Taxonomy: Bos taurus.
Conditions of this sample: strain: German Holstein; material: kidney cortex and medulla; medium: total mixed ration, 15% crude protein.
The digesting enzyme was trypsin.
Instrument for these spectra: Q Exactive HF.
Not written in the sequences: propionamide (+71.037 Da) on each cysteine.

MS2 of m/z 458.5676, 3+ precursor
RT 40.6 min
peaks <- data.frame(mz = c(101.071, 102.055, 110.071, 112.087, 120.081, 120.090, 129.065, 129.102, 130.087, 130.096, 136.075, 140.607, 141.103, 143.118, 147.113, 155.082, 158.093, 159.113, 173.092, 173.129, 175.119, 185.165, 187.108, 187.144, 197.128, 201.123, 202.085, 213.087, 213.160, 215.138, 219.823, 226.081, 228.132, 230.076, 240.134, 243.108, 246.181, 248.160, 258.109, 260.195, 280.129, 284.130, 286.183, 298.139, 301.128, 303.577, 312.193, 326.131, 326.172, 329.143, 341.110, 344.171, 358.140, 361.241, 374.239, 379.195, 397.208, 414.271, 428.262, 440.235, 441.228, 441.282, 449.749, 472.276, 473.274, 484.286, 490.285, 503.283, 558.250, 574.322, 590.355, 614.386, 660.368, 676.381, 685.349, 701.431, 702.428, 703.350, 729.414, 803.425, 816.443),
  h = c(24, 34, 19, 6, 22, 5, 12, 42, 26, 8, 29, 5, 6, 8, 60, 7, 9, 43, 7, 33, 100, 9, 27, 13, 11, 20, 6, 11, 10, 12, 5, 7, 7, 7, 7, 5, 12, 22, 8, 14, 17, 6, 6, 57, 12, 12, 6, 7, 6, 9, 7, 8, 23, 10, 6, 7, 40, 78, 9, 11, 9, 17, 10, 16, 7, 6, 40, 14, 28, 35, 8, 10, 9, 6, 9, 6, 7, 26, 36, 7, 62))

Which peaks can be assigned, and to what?
y(1) +K 147.113
y(2) +V 246.181
y(3) +Q 374.239
y(4) +E 503.283
y(5) +A 574.322
y(7) +LE 816.443
b(2) +SL 201.123
b(5) +QND 558.250
y(1)-H2O 129.102
y(1)-NH3 130.087
y(6)-H2O 685.349
a(2) 173.129
int AEQ 329.143
immonium Q 101.071
immonium E 102.055

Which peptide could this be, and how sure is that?
SLQNDLEAEQVK
Chance of being right: 99%

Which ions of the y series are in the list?
y1, y2, y3, y4, y5 and y7.

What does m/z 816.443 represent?
m/z 816.443 is assigned as y(7), that is, the last 7 residues (LEAEQVK), charge 1+.

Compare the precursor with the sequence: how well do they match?
Expected m/z 458.5684; deviation -1.8 ppm.

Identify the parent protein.
Utrophin (UTRN, A0AAA9TJR2), residues 470 to 481.